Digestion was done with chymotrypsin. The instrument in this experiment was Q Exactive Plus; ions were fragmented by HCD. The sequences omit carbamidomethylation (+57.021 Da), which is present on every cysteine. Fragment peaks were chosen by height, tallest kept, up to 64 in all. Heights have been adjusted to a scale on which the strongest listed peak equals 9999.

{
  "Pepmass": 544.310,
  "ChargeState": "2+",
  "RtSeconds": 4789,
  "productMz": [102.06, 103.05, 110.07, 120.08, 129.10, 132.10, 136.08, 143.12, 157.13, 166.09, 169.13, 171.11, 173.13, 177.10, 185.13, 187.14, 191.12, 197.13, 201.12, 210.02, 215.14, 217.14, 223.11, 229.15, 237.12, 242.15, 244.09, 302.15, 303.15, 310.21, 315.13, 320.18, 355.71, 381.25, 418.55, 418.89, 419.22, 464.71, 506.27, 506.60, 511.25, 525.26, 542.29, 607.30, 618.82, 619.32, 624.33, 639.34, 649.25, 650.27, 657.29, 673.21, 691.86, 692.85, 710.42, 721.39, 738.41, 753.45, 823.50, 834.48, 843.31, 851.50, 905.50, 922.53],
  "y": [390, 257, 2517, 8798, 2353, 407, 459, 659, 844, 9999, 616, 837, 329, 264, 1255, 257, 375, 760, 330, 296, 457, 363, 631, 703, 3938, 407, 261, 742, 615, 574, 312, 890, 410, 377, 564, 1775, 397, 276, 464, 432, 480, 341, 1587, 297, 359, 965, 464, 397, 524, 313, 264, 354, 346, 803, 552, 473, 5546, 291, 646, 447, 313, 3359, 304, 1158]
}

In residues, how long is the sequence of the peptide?
Residues: 10.

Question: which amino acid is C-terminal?
Phenylalanine (F)

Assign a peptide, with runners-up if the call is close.
KVANEPVLAF, probability 99%

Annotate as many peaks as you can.
102.06 immonium E | 120.08 immonium F | 143.12 internal VA-CO | 157.13 internal LA-CO | 166.09 y1 | 169.13 internal PV-CO | 171.11 internal VA | 185.13 internal LA | 197.13 internal PV | 237.12 y2 | 244.09 internal NE | 310.21 internal PVL | 315.13 internal ANE | 320.18 b6(2+) | 381.25 internal PVLA | 525.26 b5-NH3 | 542.29 b5 | 639.34 b6 | 710.42 a7 | 721.39 b7-NH3 | 738.41 b7 | 823.50 a8 | 851.50 b8 | 905.50 b9-NH3 | 922.53 b9

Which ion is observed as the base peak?
m/z 166.09 is y1: the last residue (F), charge 1+.

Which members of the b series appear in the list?
b5, b6, b7, b8 and b9.

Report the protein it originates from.
Delta-1-pyrroline-5-carboxylate dehydrogenase, mitochondrial (ALDH4A1, P30038), residues 31 to 40.

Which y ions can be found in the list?
y1 and y2.